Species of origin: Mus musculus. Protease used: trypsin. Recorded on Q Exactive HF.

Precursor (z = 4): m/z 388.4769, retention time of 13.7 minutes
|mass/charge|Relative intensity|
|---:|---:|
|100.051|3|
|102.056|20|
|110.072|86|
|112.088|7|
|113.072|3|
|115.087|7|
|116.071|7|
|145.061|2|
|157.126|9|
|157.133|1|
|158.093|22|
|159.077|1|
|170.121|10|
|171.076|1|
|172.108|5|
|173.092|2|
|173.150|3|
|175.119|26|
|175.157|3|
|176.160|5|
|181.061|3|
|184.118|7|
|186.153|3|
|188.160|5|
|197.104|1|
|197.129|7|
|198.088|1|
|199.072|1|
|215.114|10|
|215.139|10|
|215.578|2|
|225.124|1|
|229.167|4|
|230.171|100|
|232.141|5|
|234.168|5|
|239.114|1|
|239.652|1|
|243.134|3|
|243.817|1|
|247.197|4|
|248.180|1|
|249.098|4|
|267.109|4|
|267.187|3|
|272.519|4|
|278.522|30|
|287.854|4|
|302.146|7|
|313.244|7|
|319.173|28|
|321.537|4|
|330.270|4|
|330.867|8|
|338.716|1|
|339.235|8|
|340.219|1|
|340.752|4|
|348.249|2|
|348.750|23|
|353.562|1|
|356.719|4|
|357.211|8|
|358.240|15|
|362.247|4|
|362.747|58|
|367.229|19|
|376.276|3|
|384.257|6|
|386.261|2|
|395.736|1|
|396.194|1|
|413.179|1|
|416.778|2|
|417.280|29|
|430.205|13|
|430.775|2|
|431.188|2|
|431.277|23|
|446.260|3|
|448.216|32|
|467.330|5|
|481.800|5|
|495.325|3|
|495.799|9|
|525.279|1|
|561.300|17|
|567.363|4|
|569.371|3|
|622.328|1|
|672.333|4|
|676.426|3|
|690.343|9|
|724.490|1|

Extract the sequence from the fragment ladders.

At charge 4+, a precursor m/z of 388.4769 gives a neutral mass of 1549.878 Da.

y series, C-terminal end first, starting from the mass of water plus a proton (19.018):
y1 175.119: +156.101 = R
y2 232.141: +57.022 = G
y3 319.173: +87.032 = S
y4 448.216: +129.043 = E
y5 561.300: +113.084 = L/I
y6 690.343: +129.043 = E
Delta (MH+ - last y): 860.54 = a gap, not read here

b ladder (N-terminus first), start = proton (1.007):
b1 367.229: +366.222 = H with the terminal +229.16
b2 724.490: +357.261 = K(+229.16)

Across the two ladders, b 724.490 to the complement of y 690.343: 137.06 = H

With a calculated mass of 1549.873 Da, [+229.1629]-HK[+229.1629]HEIESGR is the matched peptide. Note that the steps do not separate L from I.

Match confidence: 99%
Fragment assignments:
intact tag	230.171
immonium H	110.072
b(2)++	362.747
y(4)	448.216
y(3)	319.173
y(1)	175.119
b(3)++	431.277
y(1)-NH3	158.093
immonium E	102.056
b(1)	367.229
y(5)	561.300
y(4)-H2O	430.205
y(2)-NH3	215.114
EI-CO internal	215.139
y(6)	690.343
b(4)++	495.799
b(4)+++	330.867
a(1)	339.235
b(1)++	184.118
immonium R-NH3	112.088
y(3)-NH3	302.146
K[+229.1629]H-CO internal	467.330
y(2)	232.141
y(6)-H2O	672.333
HE internal	267.109
HE-H2O internal	249.098
b(3)+++	287.854
EI internal	243.134
K[+229.1629]H internal	495.325
y(4)-NH3	431.188
SG internal	145.061
EI-H2O internal	225.124
HE-CO internal	239.114
b(2)	724.490